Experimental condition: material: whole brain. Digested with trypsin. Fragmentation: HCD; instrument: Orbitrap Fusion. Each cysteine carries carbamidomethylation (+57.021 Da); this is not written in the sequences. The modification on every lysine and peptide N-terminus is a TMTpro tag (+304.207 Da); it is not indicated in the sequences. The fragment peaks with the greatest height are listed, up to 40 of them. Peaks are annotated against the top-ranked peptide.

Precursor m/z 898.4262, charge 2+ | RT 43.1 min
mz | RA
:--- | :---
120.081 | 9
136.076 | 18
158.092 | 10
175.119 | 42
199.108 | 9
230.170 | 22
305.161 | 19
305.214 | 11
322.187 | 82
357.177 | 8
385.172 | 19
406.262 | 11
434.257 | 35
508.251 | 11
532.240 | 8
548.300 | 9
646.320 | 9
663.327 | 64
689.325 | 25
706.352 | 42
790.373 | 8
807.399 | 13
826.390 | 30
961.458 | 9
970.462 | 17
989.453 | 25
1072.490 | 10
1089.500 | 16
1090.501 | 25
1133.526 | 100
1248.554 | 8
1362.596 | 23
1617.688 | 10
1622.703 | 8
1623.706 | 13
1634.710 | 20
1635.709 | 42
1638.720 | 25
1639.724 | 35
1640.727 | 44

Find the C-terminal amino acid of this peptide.
Arginine, symbol R.

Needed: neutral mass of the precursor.
Evaluating 2 × (m/z − 1.00728) gives 1794.838 Da.

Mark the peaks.
| m/z | ion |
|---|---|
| 120.08 | Imm-F |
| 136.08 | Imm-Y |
| 158.09 | y1-NH3 |
| 175.12 | y1 |
| 199.11 | internal TP |
| 305.16 | y2-NH3 |
| 305.21 | whole tag |
| 322.19 | y2 |
| 357.18 | internal TPTG |
| 385.17 | internal PTGE |
| 406.26 | a1 |
| 434.26 | b1 |
| 508.25 | y4 |
| 532.24 | internal PTGEF |
| 548.30 | b2 |
| 663.33 | b3 |
| 689.33 | y6-NH3 |
| 706.35 | y6 |
| 790.37 | y7-NH3 |
| 807.40 | y7 |
| 826.39 | b4 |
| 961.46 | a5 |
| 970.46 | y8 |
| 989.45 | b5 |
| 1072.49 | b6-H2O |
| 1090.50 | b6 |
| 1133.53 | y9 |
| 1248.55 | y10 |
| 1362.60 | y11 |

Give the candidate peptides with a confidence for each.
- ENDYYTPTGEFR (prob. 0.99)

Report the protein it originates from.
Dolichyl-diphosphooligosaccharide--protein glycosyltransferase subunit STT3A (Stt3a, A0A8I6AND0), residues 662 to 673.

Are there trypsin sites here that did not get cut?
Missed sites: 0.

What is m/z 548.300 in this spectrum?
What appears at m/z 548.300 is b2, namely the first 2 residues (EN), charge 1+.

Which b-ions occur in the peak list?
b1, b2, b3, b4, b5 and b6.